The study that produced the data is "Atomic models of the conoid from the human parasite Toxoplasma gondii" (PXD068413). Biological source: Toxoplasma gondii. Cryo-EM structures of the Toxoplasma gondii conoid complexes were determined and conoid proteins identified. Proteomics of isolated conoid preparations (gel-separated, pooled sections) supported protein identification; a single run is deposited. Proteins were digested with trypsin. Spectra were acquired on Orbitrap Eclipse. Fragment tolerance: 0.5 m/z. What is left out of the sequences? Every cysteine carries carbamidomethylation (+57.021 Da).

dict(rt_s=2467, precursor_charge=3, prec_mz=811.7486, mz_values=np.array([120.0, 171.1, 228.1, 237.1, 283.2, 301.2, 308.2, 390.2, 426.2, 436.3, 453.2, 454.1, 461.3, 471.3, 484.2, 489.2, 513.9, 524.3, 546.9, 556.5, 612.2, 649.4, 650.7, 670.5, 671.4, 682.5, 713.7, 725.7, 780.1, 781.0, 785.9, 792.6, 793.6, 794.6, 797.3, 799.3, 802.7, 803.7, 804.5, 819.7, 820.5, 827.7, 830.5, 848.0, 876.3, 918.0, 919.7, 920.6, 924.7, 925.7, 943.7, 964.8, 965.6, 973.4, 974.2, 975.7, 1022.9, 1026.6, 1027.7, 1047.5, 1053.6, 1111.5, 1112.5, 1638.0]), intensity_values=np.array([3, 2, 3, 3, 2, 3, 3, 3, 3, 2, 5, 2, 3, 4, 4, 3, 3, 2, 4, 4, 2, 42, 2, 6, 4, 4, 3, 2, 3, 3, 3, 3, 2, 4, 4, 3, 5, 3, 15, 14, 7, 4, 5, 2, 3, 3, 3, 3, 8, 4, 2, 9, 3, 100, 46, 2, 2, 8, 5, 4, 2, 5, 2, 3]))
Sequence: GSTSGVPPLPNASNKPVCPAAGQAR (0.90)
Modified residues: only the fixed ones; Chemical formula: C102H169N33O34S; Monoisotopic mass: 2432.2230 Da; Error: +0.4 ppm; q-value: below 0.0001; From protein: Uncharacterized protein (TGME49_225340, S8EUD9); Protein positions: 59-83; Taxon: Toxoplasma gondii; Precursor neutral mass: 2432.224 Da; Residues whose order the peaks leave open: G1-G5, P10-K15, P16-V17, P19-R25
Peak assignments: 390.2 b5; 471.3 b6-H2O; 489.2 b6; 513.9 y10^2; 649.4 y19^3; 670.5 y7; 802.7 b17^2; 819.7 y16^2; 830.5 y8; 876.3 y17^2; 924.7 y18^2; 973.4 y19^2; 1022.9 y20^2; 1026.6 y10; 1027.7 y10 13C; 1638.0 y16